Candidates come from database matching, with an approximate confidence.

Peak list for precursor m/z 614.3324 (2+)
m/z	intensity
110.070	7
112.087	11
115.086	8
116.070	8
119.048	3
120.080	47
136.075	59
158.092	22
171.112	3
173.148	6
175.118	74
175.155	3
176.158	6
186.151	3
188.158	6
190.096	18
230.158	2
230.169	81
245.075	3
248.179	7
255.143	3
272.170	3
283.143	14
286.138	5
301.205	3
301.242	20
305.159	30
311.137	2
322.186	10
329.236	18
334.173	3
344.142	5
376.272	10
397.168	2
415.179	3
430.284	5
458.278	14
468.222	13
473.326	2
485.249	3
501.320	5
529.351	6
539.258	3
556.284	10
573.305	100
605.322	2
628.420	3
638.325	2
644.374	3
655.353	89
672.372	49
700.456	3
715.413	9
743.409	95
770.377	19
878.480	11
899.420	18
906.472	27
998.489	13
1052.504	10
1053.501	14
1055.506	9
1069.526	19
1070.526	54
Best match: (tmt)-VEDVAYFR
ID confidence: almost certain, 99%
Modifications: a TMT 6/10/11-plex tag on the N-terminus
Elemental formula: C54[13C]4H87N12[15N]O16
Calculated mass: 1226.6498 Da
Precursor mass error: +0.3 ppm
Share of listed intensity explained: 79%
Backbone bonds with an ion: 7 of 7
Source protein: Fungal lipase-type domain-containing protein (CHLRE_09g390615v5, A0A2K3DE56)
Measured neutral mass: 1226.650 Da
Stretches of unproven order: none
Peak labels: b3 573.31; b5 743.41; y5 655.35; whole tag 230.17; y1 175.12; immonium Y 136.08; b4 672.37; immonium F 120.08; y2-NH3 305.16; b6 906.47; y1-NH3 158.09; a1 301.24; y6 770.38; y7 899.42; b1 329.24; b2 458.28; int. YF-CO 283.14; y3-NH3 468.22; a6 878.48; immonium R-NH3 112.09; y2 322.19; y4 556.28; a5 715.41; a2 430.28; int. EDV 344.14; int. DVA 286.14; int. ED 245.08; a4 644.37; int. EDVA 415.18; int. VAY 334.17; y3 485.25; y4-NH3 539.26; int. VA 171.11; precursor-H2O²⁺ 605.32; y5-NH3 638.33; int. YF 311.14

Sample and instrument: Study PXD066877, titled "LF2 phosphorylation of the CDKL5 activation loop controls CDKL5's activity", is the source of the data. The sample was taken from Chlamydomonas reinhardtii. Conditions of this sample: method: TMT 6-plex, Q Exactive Plus. Enzyme: trypsin. Fragmentation by HCD.